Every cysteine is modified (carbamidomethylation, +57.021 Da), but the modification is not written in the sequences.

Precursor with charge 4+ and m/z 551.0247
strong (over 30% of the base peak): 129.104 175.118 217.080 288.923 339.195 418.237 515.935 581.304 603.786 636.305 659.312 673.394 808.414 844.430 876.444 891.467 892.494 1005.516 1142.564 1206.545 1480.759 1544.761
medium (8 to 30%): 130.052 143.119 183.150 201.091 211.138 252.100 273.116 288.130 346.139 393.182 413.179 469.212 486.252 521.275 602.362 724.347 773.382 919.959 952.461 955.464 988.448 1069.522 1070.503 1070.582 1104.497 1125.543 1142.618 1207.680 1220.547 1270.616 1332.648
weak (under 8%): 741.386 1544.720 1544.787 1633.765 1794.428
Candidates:
* LGQSEAAPLQHNM(+15.99)NIYKDR: firm
Elemental formula: C93H149N29O31S; Calculated mass: 2200.0695 Da; Precursor mass error: +0.1 ppm; Explained intensity: 41%; Bonds covered: 9 of 18; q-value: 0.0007
Peak annotations: y12-CH4SO (1480.76), y12 (1544.76), y4 (581.30), y13++ (808.41), y10-NH3++ (659.31), y9 (1206.55), y3 (418.24), y1 (175.12), y9++ (603.79), y9-CH4SO (1142.56), y7-CH4SO (891.47), a2 (143.12), y2-NH3 (273.12), y11++ (724.35), y7 (955.46), y8 (1069.52)

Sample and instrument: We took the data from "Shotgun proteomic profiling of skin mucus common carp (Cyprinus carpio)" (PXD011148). Species of origin: Cyprinus carpio. Experimental condition: material: skin mucus; treatment: Ichthyophthirius multifiliis exposure by cohabitation; time: 9 days post-exposure; group: exposed 9 days. Protein cleavage by trypsin. Mass spectrometer: TripleTOF 5600.